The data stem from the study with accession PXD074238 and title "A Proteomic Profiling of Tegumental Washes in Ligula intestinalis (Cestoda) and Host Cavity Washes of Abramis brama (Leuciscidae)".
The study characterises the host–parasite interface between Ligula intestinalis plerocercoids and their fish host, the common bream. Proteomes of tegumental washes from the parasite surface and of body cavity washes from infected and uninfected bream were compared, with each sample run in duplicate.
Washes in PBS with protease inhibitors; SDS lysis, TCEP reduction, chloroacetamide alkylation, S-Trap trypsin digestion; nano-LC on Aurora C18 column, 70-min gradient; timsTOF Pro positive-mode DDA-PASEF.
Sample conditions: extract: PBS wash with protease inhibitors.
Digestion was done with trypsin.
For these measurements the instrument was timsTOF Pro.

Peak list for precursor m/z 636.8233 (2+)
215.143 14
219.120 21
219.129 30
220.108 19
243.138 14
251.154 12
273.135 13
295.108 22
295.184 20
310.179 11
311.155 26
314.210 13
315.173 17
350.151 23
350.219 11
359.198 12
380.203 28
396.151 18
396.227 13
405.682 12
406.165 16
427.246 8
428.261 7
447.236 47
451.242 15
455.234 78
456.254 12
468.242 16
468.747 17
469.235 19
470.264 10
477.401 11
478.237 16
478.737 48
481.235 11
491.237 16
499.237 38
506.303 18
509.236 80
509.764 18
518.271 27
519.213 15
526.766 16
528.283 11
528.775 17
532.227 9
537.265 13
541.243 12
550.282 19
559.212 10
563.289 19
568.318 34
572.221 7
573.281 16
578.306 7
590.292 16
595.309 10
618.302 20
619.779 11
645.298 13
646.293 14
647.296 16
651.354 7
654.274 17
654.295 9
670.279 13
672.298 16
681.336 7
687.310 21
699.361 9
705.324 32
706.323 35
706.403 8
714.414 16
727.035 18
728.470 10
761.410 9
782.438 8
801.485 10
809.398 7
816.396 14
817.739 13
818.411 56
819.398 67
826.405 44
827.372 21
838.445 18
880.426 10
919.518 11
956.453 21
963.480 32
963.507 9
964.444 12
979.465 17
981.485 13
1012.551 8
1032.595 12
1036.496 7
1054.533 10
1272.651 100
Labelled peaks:
310.179 y2
447.236 y3
705.324 y5
818.411 y6
478.237 y7++
1054.533 y8
563.289 y9++
455.234 b4
568.318 b5
826.405 b7
963.480 b8
687.310 y5-H2O
469.235 y7-H2O++
427.246 a4
350.219 internal-VHL
396.151 internal-EEH
509.236 internal-HLEE
559.212 internal-EEHY
Proposed peptide: FAVHLEEHYK (0.99)
Theoretical neutral mass: 1271.6299 Da; Error: +1.7 ppm; Intensity explained: 28%; Bond coverage: 7 of 9; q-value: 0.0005